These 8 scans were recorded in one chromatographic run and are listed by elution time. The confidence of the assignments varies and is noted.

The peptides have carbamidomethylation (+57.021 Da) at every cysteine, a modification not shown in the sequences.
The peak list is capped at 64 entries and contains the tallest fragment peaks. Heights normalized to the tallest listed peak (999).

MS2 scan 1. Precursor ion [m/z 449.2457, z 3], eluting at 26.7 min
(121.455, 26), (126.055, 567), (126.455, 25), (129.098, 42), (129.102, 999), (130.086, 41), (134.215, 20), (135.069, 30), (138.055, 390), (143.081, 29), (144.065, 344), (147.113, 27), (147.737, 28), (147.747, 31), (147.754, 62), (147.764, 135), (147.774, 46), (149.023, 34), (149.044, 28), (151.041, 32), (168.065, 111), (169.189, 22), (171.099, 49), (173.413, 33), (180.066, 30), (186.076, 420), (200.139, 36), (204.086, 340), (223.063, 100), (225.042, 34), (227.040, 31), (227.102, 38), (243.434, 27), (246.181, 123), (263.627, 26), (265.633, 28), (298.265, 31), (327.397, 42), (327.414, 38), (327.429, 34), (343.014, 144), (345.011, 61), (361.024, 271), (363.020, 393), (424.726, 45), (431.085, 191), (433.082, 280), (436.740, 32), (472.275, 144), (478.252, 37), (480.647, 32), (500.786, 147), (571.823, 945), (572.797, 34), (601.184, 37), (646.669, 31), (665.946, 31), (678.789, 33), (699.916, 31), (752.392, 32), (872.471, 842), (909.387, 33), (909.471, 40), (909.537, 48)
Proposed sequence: AAKPTTTPEVK with O-linked sugar of composition HexNAc1 (+203.079 Da) (unlocalised) (0.90)
Peaks accounted for: 129.10 = y1-H2O, 130.09 = y1-NH3, 138.06 = HexNAc fragment, 143.08 = b2, 144.07 = HexNAc fragment, 147.11 = y1, 168.07 = HexNAc-2H2O, 186.08 = HexNAc-H2O, 200.14 = int. AK, 204.09 = HexNAc, 227.10 = int. PE, 246.18 = y2, 436.74 = y8^2, 472.28 = y4, 500.79 = y9^2, 571.82 = Y0^2, 872.47 = y8

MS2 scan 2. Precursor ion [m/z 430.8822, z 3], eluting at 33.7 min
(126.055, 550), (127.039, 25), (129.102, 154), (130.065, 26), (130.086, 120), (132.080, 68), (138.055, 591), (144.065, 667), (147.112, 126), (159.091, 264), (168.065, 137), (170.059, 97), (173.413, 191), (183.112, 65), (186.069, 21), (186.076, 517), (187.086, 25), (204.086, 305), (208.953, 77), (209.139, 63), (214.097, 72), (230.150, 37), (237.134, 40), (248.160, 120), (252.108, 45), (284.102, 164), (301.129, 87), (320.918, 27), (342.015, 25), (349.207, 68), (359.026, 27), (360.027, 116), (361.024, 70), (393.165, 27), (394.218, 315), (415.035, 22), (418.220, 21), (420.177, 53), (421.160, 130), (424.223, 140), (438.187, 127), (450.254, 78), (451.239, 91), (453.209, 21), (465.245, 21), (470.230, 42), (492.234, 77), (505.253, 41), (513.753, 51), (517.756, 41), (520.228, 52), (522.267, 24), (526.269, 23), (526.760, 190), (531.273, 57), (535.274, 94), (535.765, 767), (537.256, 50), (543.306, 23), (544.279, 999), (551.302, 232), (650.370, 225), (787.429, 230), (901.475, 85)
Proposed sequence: WNHVTTTTK, carrying O-linked sugar of composition HexNAc1 (+203.079 Da) at an undetermined site (0.90)
Peaks accounted for: 129.10 = y1-H2O, 130.09 = y1-NH3, 138.06 = HexNAc fragment, 144.07 = HexNAc fragment, 147.11 = y1, 159.09 = imm. W, 168.07 = HexNAc-2H2O, 186.08 = HexNAc-H2O, 204.09 = HexNAc, 209.14 = int. HV-CO, 230.15 = y2-H2O, 237.13 = int. HV, 248.16 = y2, 252.11 = int. NH, 284.10 = b2-NH3, 301.13 = b2, 349.21 = y3, 394.22 = y7^2, 420.18 = b3-H2O, 421.16 = b3-NH3, 438.19 = b3, 450.25 = y4, 451.24 = y8^2, 520.23 = b4-NH3, 537.26 = b4, 544.28 = Y0^2, 551.30 = y5, 650.37 = y6, 787.43 = y7, 901.48 = y8

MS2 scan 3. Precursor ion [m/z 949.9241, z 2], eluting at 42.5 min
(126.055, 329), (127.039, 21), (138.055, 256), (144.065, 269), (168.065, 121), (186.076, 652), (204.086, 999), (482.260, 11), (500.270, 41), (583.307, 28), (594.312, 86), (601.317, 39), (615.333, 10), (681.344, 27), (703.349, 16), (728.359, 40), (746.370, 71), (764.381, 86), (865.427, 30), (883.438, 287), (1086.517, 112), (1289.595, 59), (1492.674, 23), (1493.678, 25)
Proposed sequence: no reliable match

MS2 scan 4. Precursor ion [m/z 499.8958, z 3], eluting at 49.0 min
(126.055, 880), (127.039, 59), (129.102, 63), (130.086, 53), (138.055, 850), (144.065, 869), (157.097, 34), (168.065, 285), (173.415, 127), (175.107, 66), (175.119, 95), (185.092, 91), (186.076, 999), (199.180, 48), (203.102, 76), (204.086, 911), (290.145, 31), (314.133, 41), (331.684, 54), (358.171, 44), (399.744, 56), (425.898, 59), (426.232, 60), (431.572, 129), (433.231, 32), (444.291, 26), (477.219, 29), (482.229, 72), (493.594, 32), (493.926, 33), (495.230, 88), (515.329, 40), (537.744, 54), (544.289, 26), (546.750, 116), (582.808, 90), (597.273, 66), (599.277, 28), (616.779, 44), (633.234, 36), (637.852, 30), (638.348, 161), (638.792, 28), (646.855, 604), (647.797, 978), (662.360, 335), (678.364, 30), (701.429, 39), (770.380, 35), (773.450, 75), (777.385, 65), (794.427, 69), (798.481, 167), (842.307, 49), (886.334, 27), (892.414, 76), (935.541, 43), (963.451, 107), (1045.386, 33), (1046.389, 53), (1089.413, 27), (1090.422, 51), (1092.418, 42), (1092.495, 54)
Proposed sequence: TTEADDPFKDR with O-linked sugar of composition HexNAc1 (+203.079 Da); the site is not settled (0.90)
Peaks accounted for: 138.06 = HexNAc fragment, 144.07 = HexNAc fragment, 168.07 = HexNAc-2H2O, 175.11 = a2, 175.12 = y1, 185.09 = b2-H2O, 186.08 = HexNAc-H2O, 203.10 = b2, 204.09 = HexNAc, 290.15 = y2, 314.13 = b3-H2O, 331.68 = y5^2, 482.23 = y8^2, 537.74 = y9-H2O^2, 546.75 = y9^2, 597.27 = y10^2, 633.23 = b6, 647.80 = Y0^2, 662.36 = y5, 777.39 = y6, 892.41 = y7, 963.45 = y8, 1092.50 = y9

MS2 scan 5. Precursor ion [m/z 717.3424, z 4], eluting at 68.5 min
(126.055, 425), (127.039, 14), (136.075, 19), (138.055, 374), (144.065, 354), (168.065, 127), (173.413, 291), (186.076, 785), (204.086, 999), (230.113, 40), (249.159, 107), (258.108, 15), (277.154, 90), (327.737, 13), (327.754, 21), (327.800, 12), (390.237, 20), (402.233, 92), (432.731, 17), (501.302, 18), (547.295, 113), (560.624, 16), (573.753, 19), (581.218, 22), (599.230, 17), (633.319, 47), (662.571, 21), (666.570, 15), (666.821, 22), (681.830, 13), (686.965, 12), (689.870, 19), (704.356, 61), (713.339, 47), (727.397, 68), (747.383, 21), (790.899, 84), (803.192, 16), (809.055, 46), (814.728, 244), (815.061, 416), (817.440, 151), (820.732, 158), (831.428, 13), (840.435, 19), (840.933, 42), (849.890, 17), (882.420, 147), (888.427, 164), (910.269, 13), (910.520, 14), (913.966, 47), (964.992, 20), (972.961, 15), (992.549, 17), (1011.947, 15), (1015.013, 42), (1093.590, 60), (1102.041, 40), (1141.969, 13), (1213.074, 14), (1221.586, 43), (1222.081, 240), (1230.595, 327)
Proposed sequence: QESSTTFVSDGSLEKHPEVPSAK, carrying O-linked sugar of composition HexNAc2 (+406.159 Da) at an undetermined site (0.90)
Peaks accounted for: 138.06 = HexNAc fragment, 144.07 = HexNAc fragment, 168.07 = HexNAc-2H2O, 186.08 = HexNAc-H2O, 204.09 = HexNAc, 230.11 = a2, 258.11 = b2, 402.23 = y4, 432.73 = y8^2, 501.30 = y5, 560.62 = y16^3, 666.57 = Y1^4, 666.82 = Y1^4 13C, 689.87 = y13^2, 727.40 = y7, 747.38 = y14^2, 790.90 = y15^2, 820.73 = Y0^3, 831.43 = y16-H2O^2, 840.44 = y16^2, 888.43 = Y1^3, 913.97 = y17^2, 992.55 = y9, 1015.01 = y19^2, 1102.04 = y21^2, 1230.60 = Y0^2

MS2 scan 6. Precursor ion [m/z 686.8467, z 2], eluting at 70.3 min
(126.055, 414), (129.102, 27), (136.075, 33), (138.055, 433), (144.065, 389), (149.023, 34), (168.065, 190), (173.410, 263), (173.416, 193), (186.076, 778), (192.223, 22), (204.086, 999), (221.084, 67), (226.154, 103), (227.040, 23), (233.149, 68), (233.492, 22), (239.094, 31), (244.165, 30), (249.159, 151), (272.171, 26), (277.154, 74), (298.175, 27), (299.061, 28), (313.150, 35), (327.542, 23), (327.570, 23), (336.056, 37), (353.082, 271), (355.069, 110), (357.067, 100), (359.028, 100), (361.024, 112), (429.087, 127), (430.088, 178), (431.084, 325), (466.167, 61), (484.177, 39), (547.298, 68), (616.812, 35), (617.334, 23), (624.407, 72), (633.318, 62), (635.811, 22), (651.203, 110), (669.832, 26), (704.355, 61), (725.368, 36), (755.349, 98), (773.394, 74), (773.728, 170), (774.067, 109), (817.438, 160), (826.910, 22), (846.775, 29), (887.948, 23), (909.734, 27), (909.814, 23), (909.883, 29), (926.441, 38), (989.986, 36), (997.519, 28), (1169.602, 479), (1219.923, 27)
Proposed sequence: unassigned

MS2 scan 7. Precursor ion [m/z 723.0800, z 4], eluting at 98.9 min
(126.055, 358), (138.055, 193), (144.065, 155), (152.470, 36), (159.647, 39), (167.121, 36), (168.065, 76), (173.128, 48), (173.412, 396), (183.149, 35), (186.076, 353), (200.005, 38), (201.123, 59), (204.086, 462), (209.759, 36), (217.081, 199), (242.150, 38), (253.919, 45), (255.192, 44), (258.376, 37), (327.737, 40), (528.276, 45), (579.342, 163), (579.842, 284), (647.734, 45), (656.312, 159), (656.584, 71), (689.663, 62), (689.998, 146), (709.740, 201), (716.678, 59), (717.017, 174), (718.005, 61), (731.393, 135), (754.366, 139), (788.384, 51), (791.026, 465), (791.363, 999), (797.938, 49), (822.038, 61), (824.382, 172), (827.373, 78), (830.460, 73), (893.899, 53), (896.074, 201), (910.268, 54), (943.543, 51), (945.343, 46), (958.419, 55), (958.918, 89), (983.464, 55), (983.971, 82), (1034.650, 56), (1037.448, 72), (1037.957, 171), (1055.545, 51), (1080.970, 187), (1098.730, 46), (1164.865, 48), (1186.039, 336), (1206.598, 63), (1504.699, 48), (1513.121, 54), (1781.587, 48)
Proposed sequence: unidentified

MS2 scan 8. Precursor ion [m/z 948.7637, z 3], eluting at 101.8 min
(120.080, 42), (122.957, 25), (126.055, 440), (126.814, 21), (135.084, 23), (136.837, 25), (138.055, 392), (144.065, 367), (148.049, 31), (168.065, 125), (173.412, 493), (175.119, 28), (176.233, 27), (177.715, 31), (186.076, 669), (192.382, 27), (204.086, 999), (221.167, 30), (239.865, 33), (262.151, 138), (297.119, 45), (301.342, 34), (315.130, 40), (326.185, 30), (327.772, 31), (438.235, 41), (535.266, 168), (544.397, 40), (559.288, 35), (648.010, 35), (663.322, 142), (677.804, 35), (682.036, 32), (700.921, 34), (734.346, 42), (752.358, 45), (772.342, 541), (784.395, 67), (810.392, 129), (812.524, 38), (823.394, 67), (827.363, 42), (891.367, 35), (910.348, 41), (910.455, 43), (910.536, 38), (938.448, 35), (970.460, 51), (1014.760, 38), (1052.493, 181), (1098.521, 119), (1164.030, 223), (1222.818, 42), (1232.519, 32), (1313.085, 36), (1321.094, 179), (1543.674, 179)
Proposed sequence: EANPPTAAAFQPCAYNQFQCLSR with O-linked sugar of composition HexNAc1 (+203.079 Da) (unlocalised) (0.90)
Peaks accounted for: 120.08 = imm. F, 138.06 = HexNAc fragment, 144.07 = HexNAc fragment, 168.07 = HexNAc-2H2O, 175.12 = y1, 186.08 = HexNAc-H2O, 204.09 = HexNAc, 262.15 = y2, 297.12 = b3-H2O, 315.13 = b3, 438.24 = int. PPTAA, 535.27 = y4, 559.29 = int. PTAAAF, 663.32 = y5, 734.35 = b8-H2O, 752.36 = b8, 772.34 = y12^2, 810.39 = y6, 823.39 = b9, 827.36 = y13-H2O^2, 938.45 = y7, 970.46 = b10, 1052.49 = y8, 1098.52 = b11, 1164.03 = y20^2, 1321.09 = Y0^2, 1543.67 = y12

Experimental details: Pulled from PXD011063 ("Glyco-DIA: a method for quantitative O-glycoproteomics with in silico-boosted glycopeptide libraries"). The biological material was derived from Homo sapiens. Method development for quantitative O-glycoproteomics using data-independent acquisition with a spectral library of core1 O-glycopeptides built from cell lines and human serum. The digesting enzyme was trypsin. Fragment spectra were generated by HCD and measured on Orbitrap Fusion.